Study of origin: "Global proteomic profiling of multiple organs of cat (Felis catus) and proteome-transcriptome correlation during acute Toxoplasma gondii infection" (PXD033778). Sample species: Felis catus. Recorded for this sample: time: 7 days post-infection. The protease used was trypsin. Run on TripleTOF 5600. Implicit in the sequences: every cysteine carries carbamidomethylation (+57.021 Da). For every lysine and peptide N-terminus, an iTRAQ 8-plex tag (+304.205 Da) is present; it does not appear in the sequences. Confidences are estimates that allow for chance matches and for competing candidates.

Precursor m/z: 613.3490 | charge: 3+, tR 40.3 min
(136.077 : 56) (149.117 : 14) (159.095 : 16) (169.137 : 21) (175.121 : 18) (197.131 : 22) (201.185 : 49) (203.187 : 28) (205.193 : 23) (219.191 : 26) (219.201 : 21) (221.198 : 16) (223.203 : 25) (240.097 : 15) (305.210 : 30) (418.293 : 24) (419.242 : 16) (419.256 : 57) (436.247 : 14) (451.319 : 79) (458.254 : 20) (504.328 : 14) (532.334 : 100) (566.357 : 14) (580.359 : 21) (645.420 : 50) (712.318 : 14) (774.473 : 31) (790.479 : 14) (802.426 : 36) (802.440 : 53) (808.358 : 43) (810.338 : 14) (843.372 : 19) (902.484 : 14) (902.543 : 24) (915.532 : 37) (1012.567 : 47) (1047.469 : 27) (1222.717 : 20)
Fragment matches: 451.319 -> y1 +K; 436.247 -> y8^3; 419.256 -> b1 +N; 532.334 -> b2 +L; 645.420 -> b3 +I; 774.473 -> b4 +E; 902.543 -> b5 +Q
Matches:
1) NLIEQLEQDK (secure, 99%)
Modifications: only the fixed ones | Molecular formula: C66[13C]14H136N20[15N]2O26 | Theoretical neutral mass: 1837.0407 Da | Precursor error: -8.4 ppm | Explained intensity: 30% | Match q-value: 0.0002 | Protein: GRIP domain-containing protein (GOLGA4, A0ABI7WRJ9) | Location: 404-413 | Taxon: Felis catus | Neutral mass: 1837.025 Da | Order not shown by the fragments: L6-D9